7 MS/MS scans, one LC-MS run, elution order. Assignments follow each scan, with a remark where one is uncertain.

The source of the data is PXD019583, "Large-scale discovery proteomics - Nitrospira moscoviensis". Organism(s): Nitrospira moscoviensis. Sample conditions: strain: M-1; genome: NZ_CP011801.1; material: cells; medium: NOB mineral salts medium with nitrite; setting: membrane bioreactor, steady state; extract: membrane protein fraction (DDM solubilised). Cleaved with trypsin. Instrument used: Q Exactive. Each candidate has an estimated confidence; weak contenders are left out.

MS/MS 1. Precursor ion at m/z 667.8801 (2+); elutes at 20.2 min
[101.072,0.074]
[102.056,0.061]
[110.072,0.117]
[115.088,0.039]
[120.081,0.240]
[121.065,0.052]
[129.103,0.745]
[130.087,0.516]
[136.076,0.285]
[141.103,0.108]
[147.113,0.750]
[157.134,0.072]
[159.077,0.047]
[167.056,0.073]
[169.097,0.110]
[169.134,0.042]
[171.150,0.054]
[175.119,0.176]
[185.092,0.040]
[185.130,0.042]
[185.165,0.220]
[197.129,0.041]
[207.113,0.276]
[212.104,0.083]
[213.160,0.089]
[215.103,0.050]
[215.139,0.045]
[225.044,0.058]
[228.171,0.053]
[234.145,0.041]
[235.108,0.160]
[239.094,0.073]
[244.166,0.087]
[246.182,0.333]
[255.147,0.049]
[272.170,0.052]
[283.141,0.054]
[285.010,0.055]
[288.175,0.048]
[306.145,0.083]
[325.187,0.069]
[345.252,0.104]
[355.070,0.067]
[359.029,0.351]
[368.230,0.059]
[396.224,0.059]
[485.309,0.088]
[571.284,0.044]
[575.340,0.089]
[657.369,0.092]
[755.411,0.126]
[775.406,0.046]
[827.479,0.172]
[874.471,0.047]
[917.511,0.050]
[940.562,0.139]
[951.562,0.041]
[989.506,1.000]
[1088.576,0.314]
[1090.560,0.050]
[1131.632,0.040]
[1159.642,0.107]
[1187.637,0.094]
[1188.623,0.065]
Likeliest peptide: AYALREAVDVVK as its M+1 isotope
How sure: 99%
PTMs: none
Source protein: Large ribosomal subunit protein uL1 (rplA, A0A0K2G9K8)
Protein positions: 16-27
Order not fixed by the main ion series: A1-Y2, L4-A7
Peak identities: 147.113 [y1]; 246.182 [y2]; 345.252 [y3]; 235.108 [b2]; 306.145 [b3]; 775.406 [b7]; 874.471 [b8]; 989.506 [b9]; 1088.576 [b10]; 1187.637 [b11]; 129.103 [y1-18]; 130.087 [y1-17]; 228.171 [y2-18]; 207.113 [a2]; 1159.642 [a11]; 157.134 [int. AL-28]; 185.130 [int. AL]; 215.103 [int. VD]; 102.056 [immonium E]; 136.076 [immonium Y]

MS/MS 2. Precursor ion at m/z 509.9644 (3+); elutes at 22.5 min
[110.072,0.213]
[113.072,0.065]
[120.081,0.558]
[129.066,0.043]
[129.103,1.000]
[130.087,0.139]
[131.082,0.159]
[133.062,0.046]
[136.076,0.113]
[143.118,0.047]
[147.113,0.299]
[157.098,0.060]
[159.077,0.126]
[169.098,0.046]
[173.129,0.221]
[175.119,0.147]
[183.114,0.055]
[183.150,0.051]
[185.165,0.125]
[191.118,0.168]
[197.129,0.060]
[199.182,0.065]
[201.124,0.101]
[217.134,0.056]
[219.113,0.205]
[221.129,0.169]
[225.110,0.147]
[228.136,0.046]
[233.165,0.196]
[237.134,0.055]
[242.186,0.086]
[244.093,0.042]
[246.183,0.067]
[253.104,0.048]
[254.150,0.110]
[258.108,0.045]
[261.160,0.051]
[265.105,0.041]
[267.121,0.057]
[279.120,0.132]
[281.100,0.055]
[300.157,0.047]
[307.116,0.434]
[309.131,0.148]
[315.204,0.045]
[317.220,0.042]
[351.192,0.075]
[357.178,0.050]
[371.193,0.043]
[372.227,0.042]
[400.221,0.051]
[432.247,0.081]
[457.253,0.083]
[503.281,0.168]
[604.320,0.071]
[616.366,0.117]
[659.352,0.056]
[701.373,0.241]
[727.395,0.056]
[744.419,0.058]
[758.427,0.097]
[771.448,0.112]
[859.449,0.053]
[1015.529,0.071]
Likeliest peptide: ASILKGVN[Deamidated]QLADAVK
How sure: 95%
PTMs: deamidation on N8
Source protein: Chaperonin GroEL (groEL, A0A0K2G9S5)
Protein positions: 13-27
Order not fixed by the main ion series: A1-S2, I3-K5, G6-V7
Peak identities: 147.113 [y1]; 246.183 [y2]; 317.220 [y3]; 432.247 [y4]; 503.281 [y5]; 616.366 [y6]; 744.419 [y7]; 859.449 [y8]; 1015.529 [y10]; 159.077 [b2]; 129.103 [y1-18]; 130.087 [y1-17]; 727.395 [y7-17]; 254.150 [b3-18]; 131.082 [a2]

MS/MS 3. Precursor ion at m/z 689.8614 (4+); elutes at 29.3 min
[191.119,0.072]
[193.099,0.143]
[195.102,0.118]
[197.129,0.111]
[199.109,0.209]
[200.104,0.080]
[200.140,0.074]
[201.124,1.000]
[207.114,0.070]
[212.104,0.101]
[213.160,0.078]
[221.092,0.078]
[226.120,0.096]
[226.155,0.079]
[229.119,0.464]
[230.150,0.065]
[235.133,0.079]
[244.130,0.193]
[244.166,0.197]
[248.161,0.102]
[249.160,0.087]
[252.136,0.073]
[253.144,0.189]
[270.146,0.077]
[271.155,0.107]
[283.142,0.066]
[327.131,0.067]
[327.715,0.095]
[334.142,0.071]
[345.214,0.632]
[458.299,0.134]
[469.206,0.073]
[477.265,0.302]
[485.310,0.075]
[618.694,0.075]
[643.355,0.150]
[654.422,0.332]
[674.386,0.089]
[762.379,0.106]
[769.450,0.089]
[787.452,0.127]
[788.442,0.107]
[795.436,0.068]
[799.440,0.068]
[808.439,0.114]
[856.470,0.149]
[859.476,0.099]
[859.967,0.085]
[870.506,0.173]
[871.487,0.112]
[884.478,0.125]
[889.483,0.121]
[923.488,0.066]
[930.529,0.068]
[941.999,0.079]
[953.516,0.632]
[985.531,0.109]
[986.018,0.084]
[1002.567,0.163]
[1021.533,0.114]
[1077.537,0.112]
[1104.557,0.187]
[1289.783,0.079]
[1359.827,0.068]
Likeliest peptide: DIVTSPTASGPDGRLPLPGDYKSWPK as its M+2 isotope
How sure: 60%
Peak identities: 244.166 [y2]; 808.439 [y6]; 1077.537 [y9]; 941.999 [y17^2]; 229.119 [b2]; 226.155 [y2-18]; 207.114 [y3-17^2]; 201.124 [a2]; 252.136 [int. PTA-18]; 270.146 [int. PTA]; 327.131 [int. GPDG]

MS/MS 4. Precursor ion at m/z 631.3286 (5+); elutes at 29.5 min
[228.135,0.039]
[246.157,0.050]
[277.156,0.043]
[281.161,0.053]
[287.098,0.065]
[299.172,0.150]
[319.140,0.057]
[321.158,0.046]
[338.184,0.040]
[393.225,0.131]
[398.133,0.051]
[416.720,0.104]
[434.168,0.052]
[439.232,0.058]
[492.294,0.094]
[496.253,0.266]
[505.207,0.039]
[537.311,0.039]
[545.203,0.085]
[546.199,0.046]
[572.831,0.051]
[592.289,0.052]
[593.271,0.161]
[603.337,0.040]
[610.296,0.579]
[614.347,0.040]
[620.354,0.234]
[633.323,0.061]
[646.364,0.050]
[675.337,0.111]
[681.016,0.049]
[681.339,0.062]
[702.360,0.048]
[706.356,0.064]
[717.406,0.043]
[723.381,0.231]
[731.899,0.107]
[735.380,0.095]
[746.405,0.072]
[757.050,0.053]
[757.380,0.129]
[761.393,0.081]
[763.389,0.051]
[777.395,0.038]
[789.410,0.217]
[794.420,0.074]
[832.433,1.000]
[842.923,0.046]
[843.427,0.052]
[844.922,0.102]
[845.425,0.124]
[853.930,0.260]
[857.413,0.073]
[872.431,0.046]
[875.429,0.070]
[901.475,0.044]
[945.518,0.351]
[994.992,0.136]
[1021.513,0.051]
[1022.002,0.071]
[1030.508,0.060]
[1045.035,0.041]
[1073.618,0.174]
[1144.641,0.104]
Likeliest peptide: QAVPLHREQVGWHYVNSGIDAALNGTYR as its M+1 isotope
How sure: 70%
Next best: QAVPLHREQVGWHYVN[Deamidated]SGIDAALNGTYR, 10%; QAVPLHREQ[Deamidated]VGWHYVNSGIDAALNGTYR, 5%
Source protein: Putative Nitrite oxidoreductase, alpha subunit (NITMOv2_4538, A0A0K2GJY5)
Protein positions: 441-468
Peak identities (first sequence): 338.184 [y2]; 439.232 [y3]; 496.253 [y4]; 610.296 [y5]; 723.381 [y6]; 794.420 [y7]; 299.172 [b3]; 646.364 [b6]; 321.158 [y2-17]; 592.289 [y5-18]; 593.271 [y5-17]; 706.356 [y6-17]; 777.395 [y7-17]; 281.161 [b3-18]; 393.225 [b7-17^2]; 761.393 [b13-17^2]; 842.923 [b14-17^2]; 1021.513 [b18-17^2]; 843.427 [b14-17^2 isotope]

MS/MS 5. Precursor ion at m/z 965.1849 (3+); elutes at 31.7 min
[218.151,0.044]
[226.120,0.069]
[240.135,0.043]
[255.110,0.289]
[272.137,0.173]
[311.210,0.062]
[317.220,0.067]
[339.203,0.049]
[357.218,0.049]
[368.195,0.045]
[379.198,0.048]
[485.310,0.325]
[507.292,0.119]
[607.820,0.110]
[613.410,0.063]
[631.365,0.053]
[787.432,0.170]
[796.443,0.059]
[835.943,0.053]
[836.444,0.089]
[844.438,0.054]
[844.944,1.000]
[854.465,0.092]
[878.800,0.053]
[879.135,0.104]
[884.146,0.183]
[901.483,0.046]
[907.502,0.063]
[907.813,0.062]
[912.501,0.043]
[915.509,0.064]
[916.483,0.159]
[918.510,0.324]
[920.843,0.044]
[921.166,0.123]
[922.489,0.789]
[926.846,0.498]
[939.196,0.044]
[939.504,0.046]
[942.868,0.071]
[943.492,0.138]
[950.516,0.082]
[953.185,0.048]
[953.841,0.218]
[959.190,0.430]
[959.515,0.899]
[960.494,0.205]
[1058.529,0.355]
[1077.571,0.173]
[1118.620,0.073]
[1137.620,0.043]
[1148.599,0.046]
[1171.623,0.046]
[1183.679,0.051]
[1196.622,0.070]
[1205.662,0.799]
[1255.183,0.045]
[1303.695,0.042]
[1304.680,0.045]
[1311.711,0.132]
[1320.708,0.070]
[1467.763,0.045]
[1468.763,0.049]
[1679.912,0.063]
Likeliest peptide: no peptide assigned

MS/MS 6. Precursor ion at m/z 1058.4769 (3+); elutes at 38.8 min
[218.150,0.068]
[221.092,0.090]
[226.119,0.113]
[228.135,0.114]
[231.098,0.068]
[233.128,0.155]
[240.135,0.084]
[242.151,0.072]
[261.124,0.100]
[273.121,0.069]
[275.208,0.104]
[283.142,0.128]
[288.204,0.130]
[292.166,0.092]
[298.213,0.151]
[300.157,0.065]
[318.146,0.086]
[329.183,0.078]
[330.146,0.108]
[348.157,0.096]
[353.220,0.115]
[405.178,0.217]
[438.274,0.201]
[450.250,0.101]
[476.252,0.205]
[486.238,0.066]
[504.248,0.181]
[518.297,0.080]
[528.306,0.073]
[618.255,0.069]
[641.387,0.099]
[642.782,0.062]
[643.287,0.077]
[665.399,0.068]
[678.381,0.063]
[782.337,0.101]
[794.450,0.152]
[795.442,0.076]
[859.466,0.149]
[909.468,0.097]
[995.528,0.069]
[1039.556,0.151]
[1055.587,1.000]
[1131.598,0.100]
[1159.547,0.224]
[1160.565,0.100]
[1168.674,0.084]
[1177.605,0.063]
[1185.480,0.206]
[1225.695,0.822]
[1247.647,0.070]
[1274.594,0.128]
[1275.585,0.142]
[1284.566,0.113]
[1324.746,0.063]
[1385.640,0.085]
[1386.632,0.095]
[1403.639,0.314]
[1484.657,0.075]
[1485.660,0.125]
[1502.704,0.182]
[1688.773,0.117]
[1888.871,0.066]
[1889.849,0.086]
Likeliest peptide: SPYGVYDMTGNVAEWVEDSYDENIYKK as its M+1 isotope
How sure: 98%
PTMs: none
Source protein: Sulfatase-modifying factor enzyme-like domain-containing protein (NITMOv2_3647, A0A0K2GGS3)
Protein positions: 216-242
Order not fixed by the main ion series: S1-Y3, Y6-D7, M8-N11, A13-E14, D18-Y20, N23-I24
Peak identities: 275.208 [y2]; 438.274 [y3]; 665.399 [y5]; 794.450 [y6]; 909.468 [y7]; 1274.594 [y10]; 1403.639 [y11]; 1502.704 [y12]; 1688.773 [y13]; 1888.871 [y15]; 348.157 [b3]; 405.178 [b4]; 504.248 [b5]; 782.337 [b7]; 1185.480 [b11]; 1284.566 [b12]; 1484.657 [b14]; 1385.640 [y11-18]; 1485.660 [y12-17]; 330.146 [b3-18]; 486.238 [b5-18]; 476.252 [a5]; 273.121 [int. TGN]; 300.157 [int. VAE]; 318.146 [int. PYG]; 1386.632 [y11-18 isotope]

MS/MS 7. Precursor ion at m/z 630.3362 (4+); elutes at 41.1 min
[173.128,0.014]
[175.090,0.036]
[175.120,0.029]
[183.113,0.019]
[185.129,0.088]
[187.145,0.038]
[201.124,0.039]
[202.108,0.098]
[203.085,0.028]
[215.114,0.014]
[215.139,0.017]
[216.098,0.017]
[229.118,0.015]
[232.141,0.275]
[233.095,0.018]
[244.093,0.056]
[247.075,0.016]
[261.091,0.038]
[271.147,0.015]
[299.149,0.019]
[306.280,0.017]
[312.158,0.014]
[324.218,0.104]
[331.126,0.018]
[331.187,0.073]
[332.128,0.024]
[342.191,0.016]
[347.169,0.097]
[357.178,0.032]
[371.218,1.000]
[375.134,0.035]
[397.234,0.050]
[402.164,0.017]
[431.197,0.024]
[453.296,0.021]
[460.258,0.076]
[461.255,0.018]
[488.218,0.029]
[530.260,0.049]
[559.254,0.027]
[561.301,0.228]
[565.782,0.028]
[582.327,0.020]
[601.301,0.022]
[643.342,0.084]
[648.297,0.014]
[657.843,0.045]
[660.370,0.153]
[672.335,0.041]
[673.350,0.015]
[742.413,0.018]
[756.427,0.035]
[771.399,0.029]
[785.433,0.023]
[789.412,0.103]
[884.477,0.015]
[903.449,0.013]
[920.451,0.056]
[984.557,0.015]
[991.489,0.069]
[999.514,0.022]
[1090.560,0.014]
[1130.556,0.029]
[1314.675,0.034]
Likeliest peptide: ALMDQIIKASQDLVAMEVTLDGR as its M+1 isotope
How sure: 99%
PTMs: none
Source protein: Uncharacterized protein (NITMOv2_4476, A0A0K2GIT2)
Protein positions: 138-160
Order not fixed by the main ion series: A1-L2, M3-D4, I7-A9, S10-D12, T19-L20
Peak identities: 175.120 [y1]; 232.141 [y2]; 347.169 [y3]; 561.301 [y5]; 660.370 [y6]; 789.412 [y7]; 920.451 [y8]; 991.489 [y9]; 1090.560 [y10]; 185.129 [b2]; 431.197 [b4]; 559.254 [b5]; 672.335 [b6]; 984.557 [b9]; 1314.675 [b12]; 657.843 [b12^2]; 215.114 [y2-17]; 643.342 [y6-17]; 771.399 [y7-18]; 173.128 [int. VT-28]; 175.090 [int. AM-28]; 183.113 [int. VT-18]; 187.145 [int. TL-28]; 201.124 [int. VT]; 203.085 [int. AM]; 215.139 [int. TL]; 216.098 [int. SQ]; 229.118 [int. DL]; 233.095 [int. ME-28]; 244.093 [int. DQ]; 247.075 [int. MD]; 261.091 [int. ME]; 331.126 [int. SQD]; 332.128 [int. AME]; 357.178 [int. DQI]; 375.134 [int. MDQ]; 402.164 [int. ASQD]; 488.218 [int. LMDQ]